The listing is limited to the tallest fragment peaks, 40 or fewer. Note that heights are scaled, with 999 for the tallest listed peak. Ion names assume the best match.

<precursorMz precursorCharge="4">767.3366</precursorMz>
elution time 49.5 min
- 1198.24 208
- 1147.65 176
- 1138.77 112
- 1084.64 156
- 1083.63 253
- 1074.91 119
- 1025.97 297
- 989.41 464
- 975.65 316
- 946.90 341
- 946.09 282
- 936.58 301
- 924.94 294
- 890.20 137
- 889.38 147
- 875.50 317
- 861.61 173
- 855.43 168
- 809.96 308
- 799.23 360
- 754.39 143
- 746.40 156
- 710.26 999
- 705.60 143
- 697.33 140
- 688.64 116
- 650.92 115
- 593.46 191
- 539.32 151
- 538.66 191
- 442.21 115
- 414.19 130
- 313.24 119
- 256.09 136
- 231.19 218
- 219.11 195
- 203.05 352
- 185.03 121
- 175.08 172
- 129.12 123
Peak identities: {"175.08": "y1", "203.05": "a2", "231.19": "b2", "538.66": "y8++", "593.46": "y15+++", "650.92": "y17+++", "746.40": "y12++", "799.23": "y21+++", "889.38": "y15++", "946.09": "y25+++", "946.90": "y16++", "975.65": "y17++", "989.41": "y26+++", "1025.97": "y18++", "1083.63": "y19++", "1147.65": "y20++", "1198.24": "y21++"}
First choice: TEPSAWTQDTGDTNAN[+0.9840]GKDWGRNWSDR [0.90]
Elemental formula: C128H184N40O49
Organism: Mus musculus

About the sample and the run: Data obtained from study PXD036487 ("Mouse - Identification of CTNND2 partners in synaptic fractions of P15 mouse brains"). Species sampled: Mus musculus. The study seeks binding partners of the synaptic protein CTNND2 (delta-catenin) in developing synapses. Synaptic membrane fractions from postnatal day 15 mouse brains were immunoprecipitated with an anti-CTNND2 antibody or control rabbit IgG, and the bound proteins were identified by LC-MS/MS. The sample: strain: Swiss; material: brain synaptic membrane fraction; time: postnatal day 15. Cleaved with trypsin. Acquired on Orbitrap Fusion with HCD. Fragment tolerance: 0.5 m/z.